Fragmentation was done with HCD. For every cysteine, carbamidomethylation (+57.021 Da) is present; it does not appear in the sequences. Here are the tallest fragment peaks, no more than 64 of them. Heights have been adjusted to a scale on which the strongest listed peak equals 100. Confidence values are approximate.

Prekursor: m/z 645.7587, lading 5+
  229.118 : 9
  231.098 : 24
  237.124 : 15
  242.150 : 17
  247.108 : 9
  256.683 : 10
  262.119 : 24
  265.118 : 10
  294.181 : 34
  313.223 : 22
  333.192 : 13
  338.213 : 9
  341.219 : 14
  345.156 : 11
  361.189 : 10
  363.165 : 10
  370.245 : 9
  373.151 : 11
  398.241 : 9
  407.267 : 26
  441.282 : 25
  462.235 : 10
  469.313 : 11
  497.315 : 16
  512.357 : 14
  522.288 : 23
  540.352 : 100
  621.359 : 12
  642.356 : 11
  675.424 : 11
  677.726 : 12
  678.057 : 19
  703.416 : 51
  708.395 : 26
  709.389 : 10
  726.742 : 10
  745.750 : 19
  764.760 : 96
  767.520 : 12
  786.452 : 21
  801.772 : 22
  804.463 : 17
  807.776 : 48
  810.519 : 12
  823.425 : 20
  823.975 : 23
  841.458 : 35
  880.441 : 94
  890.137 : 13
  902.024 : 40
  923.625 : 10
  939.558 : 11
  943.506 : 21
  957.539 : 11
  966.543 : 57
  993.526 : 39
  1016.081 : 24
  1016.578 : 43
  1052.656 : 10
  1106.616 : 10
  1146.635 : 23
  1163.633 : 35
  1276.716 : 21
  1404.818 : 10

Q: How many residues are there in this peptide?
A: It contains 31 residues.

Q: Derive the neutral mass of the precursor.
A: 3223.757 Da = 5 × (m/z − 1.00728).

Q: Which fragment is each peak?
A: 294.181 is y2, 407.267 is y3, 522.288 is y4, 621.359 is y5, 708.395 is y6, 823.425 is y7, 880.441 is y8, 993.526 is y9, 1106.616 is y10, 1163.633 is y11, 1276.716 is y12, 1404.818 is y13, 823.975 is y15++, 902.024 is y17++, 966.543 is y18++, 1016.081 is y19++, 677.726 is y19+++, 726.742 is y20+++, 745.750 is y21+++, 1146.635 is y22++, 764.760 is y22+++, 807.776 is y23+++, 841.458 is y24+++, 313.223 is b3, 370.245 is b4, 441.282 is b5, 540.352 is b6, 703.416 is b7, 804.463 is b8, 957.539 is y18-H2O++, 786.452 is b8-H2O, 512.357 is a6, 675.424 is a7, 642.356 is parent-NH3^5, 229.118 is internal VE, 231.098 is internal TE, 237.124 is internal YT-CO, 242.150 is internal LGA, 247.108 is internal YT-H2O, 262.119 is internal GGF, 265.118 is internal YT, 341.219 is internal LGAV, 361.189 is internal GGFV, 678.057 is y19+++ 13C, 1016.578 is y19++ 13C

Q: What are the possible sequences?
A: AKLGAVYTEGGFVEGVNKKLGLLGDSVDIFK
Assignment confidence: very high, 99%

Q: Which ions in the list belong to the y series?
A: y2, y3, y4, y5, y6, y7, y8, y9, y10, y11, y12, y13, y15, y17, y18, y19, y20, y21, y22, y23 and y24.